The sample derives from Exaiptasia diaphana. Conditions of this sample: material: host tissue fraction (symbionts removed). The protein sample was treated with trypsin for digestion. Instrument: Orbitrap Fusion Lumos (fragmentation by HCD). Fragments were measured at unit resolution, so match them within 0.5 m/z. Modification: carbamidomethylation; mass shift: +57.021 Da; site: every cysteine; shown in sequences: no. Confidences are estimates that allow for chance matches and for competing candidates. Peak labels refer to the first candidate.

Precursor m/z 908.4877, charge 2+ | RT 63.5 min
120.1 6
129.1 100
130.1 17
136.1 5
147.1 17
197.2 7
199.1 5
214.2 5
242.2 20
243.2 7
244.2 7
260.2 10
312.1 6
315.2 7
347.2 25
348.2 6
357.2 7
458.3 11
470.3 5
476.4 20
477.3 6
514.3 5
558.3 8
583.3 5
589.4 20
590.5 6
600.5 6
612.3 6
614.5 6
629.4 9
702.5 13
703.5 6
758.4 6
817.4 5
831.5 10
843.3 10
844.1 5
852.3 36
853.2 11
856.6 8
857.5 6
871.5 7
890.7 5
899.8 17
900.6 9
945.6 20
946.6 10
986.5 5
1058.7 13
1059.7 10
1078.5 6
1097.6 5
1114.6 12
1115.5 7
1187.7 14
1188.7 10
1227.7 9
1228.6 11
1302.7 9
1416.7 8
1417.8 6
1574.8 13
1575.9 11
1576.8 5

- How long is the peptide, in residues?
  Residue count: 16.

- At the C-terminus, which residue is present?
  The residue is lysine (K).

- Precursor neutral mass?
  From (m/z − 1.00728) × 2 we get 1814.961 Da.

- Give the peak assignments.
  147.1 [y1 +K], 260.2 [y2 +L], 347.2 [y3 +S], 476.4 [y4 +E], 589.4 [y5 +L], 702.5 [y6 +L], 831.5 [y7 +E], 945.6 [y8 +N], 1058.7 [y9 +L], 1187.7 [y10 +E], 1302.7 [y11 +D], 1416.7 [y12 +N], 1574.8 [y14 +GT], 852.3 [y15^2 +K], 242.2 [b2 +LK], 514.3 [b5 +GTN], 629.4 [b6 +D], 758.4 [b7 +E], 871.5 [b8 +L], 1114.6 [b10 +NE], 1227.7 [b11 +L], 614.5 [b11^2], 129.1 [y1-18], 458.3 [y4-18], 612.3 [b6-17], 1097.6 [b10-17], 214.2 [a2], 899.8 [prec-18^2], 477.3 [y4 13C], 590.5 [y5 13C], 703.5 [y6 13C], 946.6 [y8 13C], 1059.7 [y9 13C], 1115.5 [b10 13C], 1188.7 [y10 13C], 1417.8 [y12 13C], 1575.9 [y14 13C]

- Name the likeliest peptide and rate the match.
  * LKGTNDELNELLESLK (almost certain)

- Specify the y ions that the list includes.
  y1, y2, y3, y4, y5, y6, y7, y8, y9, y10, y11, y12, y14 and y15.